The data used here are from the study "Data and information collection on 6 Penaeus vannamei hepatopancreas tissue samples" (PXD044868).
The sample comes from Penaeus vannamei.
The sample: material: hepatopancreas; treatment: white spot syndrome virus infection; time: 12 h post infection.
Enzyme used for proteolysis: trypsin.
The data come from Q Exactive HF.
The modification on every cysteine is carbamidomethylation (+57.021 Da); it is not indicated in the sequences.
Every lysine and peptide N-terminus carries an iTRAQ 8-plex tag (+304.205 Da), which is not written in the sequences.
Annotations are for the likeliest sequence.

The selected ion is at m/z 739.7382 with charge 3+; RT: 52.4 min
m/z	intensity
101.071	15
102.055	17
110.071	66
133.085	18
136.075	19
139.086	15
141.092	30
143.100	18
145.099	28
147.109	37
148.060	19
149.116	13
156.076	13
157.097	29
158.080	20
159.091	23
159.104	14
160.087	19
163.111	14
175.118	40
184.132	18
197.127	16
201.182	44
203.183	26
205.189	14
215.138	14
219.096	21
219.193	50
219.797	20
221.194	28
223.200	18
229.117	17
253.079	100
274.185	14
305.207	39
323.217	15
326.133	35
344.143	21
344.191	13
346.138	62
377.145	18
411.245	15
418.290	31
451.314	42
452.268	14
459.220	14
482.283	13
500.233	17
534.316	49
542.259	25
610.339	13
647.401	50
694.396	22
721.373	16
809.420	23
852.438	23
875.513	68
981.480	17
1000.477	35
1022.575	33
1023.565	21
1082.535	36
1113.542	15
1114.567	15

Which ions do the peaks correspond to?
175.12 -> y1, 274.19 -> y2, 411.25 -> y3, 482.28 -> y4, 610.34 -> y5, 852.44 -> y7, 981.48 -> y8, 1082.54 -> y9, 534.32 -> b2, 647.40 -> b3, 875.51 -> b5, 1022.58 -> b6, 721.37 -> y6-NH3, 101.07 -> Imm-Q, 102.06 -> Imm-E, 110.07 -> Imm-H

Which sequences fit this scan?
* TQLIDFLTENQQAHVR (confidence 99%)

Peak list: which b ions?
b2, b3, b5 and b6.

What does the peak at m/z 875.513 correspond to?
The peak at m/z 875.513 is assigned to b5, which represents the first 5 residues (TQLID), charge 1+.

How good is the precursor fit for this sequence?
The theoretical m/z is 739.7358, which gives an error of +3.2 ppm.